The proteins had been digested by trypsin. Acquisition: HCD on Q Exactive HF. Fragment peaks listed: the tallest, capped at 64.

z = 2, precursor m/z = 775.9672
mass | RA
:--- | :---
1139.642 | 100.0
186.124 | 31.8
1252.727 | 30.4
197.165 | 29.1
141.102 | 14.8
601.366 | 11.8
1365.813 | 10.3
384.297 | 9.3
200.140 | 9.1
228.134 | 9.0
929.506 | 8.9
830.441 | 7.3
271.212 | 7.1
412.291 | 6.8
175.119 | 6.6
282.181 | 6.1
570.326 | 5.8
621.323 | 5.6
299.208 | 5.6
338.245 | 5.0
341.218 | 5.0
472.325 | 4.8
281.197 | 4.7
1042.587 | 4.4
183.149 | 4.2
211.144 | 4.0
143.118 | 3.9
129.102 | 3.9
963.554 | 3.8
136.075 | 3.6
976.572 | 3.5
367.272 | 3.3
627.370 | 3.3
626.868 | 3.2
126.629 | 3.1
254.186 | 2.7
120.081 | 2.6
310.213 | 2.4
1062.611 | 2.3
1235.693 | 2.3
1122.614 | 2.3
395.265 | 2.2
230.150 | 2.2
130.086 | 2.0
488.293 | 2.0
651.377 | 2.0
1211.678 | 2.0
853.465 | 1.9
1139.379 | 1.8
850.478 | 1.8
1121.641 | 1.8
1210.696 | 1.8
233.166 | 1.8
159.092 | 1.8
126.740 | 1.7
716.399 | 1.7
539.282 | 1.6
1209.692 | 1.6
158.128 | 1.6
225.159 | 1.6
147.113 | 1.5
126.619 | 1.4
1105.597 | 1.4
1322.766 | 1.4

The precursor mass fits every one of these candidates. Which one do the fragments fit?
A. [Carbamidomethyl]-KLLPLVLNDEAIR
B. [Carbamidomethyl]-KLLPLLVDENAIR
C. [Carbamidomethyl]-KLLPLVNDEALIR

C
Matching b and y ions: 12 for A, 11 for B and 15 for C.

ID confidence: good, 85%
Interpreted peaks: [(158.128, "a1"), (175.119, "y1"), (183.149, "internal LP-CO"), (186.124, "b1"), (211.144, "internal LP"), (271.212, "a2"), (281.197, "b2-H2O"), (282.181, "b2-NH3"), (299.208, "b2"), (310.213, "internal PLV"), (384.297, "a3"), (395.265, "b3-NH3"), (412.291, "b3"), (472.325, "y4"), (539.282, "internal PLVND"), (570.326, "y10++"), (601.366, "y5"), (626.868, "y11++"), (627.370, "y11++ 13C"), (716.399, "y6"), (830.441, "y7"), (929.506, "y8"), (1042.587, "y9"), (1121.641, "y10-H2O"), (1122.614, "y10-NH3"), (1139.642, "y10"), (1235.693, "y11-NH3"), (1252.727, "y11"), (1365.813, "y12")]